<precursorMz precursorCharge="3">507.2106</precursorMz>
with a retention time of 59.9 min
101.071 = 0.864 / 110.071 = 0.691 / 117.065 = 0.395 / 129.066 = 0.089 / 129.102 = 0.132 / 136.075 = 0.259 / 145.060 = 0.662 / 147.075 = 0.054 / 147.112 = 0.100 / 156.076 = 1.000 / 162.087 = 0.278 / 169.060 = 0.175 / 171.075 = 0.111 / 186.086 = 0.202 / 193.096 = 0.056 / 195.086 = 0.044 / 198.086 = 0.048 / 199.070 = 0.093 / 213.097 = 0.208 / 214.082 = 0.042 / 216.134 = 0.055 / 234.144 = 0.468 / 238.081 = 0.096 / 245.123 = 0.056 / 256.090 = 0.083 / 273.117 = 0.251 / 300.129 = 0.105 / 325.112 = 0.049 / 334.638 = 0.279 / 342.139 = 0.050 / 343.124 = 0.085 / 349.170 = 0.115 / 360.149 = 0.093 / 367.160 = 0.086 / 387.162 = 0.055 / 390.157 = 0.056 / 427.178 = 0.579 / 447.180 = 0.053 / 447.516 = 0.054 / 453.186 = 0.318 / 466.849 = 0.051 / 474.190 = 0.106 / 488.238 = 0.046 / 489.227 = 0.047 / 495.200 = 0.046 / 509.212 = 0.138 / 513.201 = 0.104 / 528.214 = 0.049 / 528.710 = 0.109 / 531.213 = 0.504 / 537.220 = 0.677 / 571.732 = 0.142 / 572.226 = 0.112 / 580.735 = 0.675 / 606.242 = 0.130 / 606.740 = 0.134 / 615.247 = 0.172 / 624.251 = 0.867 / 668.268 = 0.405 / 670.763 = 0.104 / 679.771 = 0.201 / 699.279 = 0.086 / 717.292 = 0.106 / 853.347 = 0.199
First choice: SGQSSGYGQHGSSSGH (near certain, 99%)
Mods: none | Molecular formula: C59H86N22O26 | Monoisotopic mass: 1518.6084 Da | Mass error: +1.1 ppm | Bonds covered: 12 of 15 | Source protein: Hornerin (HRNR, Q86YZ3) | Taxon: Homo sapiens | Measured neutral mass: 1518.610 Da
Fragment assignments:
156.076 → y1
213.097 → y2
300.129 → y3
387.162 → y4
474.190 → y5
531.213 → y6
668.268 → y7
334.638 → y7++
853.347 → y9
427.178 → y9++
537.220 → y11++
580.735 → y12++
624.251 → y13++
145.060 → b2
273.117 → b3
360.149 → b4
447.180 → b5
495.200 → b10++
195.086 → y2-H2O
513.201 → y6-H2O
390.157 → y8-NH3++
528.214 → y11-H2O++
528.710 → y11-NH3++
571.732 → y12-H2O++
572.226 → y12-NH3++
615.247 → y13-H2O++
679.771 → y14-NH3++
256.090 → b3-NH3
342.139 → b4-H2O
343.124 → b4-NH3
117.065 → a2
245.123 → a3
186.086 → GQ internal
101.071 → imm Q
110.071 → imm H
136.075 → imm Y

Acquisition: The sample material stems from Homo sapiens. Fragmented using HCD.